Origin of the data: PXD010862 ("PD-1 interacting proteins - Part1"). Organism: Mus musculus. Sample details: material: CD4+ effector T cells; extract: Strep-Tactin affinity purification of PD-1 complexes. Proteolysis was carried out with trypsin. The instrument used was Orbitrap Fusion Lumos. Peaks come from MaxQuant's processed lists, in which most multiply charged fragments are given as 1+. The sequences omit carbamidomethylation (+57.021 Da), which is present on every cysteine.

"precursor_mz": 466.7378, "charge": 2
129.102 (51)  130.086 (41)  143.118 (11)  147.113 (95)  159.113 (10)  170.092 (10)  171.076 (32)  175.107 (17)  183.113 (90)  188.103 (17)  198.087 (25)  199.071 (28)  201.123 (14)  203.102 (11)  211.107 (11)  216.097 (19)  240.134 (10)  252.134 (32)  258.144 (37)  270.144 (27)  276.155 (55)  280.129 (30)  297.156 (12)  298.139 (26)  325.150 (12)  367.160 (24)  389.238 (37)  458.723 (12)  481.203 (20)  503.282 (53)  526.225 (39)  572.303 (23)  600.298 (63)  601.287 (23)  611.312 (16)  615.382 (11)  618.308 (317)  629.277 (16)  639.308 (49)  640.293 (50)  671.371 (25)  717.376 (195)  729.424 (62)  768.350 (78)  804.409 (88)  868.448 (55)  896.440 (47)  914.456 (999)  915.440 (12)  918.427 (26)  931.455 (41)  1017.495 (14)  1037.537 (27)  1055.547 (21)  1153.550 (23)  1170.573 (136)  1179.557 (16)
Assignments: 147.113 [y1] | 276.155 [y2] | 389.238 [y3] | 503.282 [y4] | 618.308 [y5] | 717.376 [y6] | 804.409 [y7] | 216.097 [b2] | 129.102 [y1-H2O] | 130.086 [y1-NH3] | 258.144 [y2-H2O] | 600.298 [y5-H2O] | 601.287 [y5-NH3] | 198.087 [b2-H2O] | 199.071 [b2-NH3] | 297.156 [b3-H2O] | 298.139 [b3-NH3] | 526.225 [b5-H2O] | 639.308 [b6-H2O] | 640.293 [b6-NH3] | 768.350 [b7-H2O] | 188.103 [a2]
Putative peptide: QSVS[+27.9949]NLEK, very likely, 90%
Cleavages seen: 7 of 7
Protein: Myosin-9 (Myh9, Q8VDD5)
Organism: Mus musculus